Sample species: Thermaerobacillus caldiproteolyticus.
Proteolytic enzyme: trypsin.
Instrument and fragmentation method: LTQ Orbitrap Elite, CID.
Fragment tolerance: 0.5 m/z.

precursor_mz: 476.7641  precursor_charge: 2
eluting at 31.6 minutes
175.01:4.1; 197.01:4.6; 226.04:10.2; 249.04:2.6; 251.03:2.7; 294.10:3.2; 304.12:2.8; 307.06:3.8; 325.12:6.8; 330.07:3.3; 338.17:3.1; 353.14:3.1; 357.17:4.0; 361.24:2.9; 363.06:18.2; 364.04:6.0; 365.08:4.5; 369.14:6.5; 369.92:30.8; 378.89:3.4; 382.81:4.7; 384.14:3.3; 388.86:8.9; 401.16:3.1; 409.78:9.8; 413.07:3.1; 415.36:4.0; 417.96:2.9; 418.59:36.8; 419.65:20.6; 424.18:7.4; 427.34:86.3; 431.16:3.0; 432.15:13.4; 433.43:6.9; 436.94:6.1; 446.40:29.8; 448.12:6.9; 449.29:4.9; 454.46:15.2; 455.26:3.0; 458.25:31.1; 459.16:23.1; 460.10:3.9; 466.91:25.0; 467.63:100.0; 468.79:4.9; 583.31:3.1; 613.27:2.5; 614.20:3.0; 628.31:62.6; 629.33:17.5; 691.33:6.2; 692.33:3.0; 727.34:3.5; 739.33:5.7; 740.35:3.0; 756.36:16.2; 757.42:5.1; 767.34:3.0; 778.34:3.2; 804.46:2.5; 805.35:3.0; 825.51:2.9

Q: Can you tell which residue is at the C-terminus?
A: Arginine (R).

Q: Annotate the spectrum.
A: 175.01 (y1 +R) | 304.12 (y2 +E) | 628.31 (y5 +PIN) | 756.36 (y6 +Q) | 427.34 (y7 2+ +P) | 197.01 (b2 +VP) | 325.12 (b3 +Q) | 778.34 (b7) | 401.16 (y3-NH3) | 739.33 (y6-NH3) | 307.06 (b3-H2O) | 467.63 (precursor-H2O 2+) | 629.33 (y5 isotope) | 740.35 (y6-NH3 isotope) | 757.42 (y6 isotope)

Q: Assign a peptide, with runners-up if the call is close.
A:
1. VPQPINER 0.99

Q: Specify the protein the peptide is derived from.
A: Precorrin-6A/cobalt-precorrin-6A reductase (HNR31_002708, A0A7V9Z8D3), residues 253 to 260.

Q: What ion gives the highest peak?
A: What appears at m/z 467.63 is precursor-H2O 2+, namely the whole peptide after loss of water.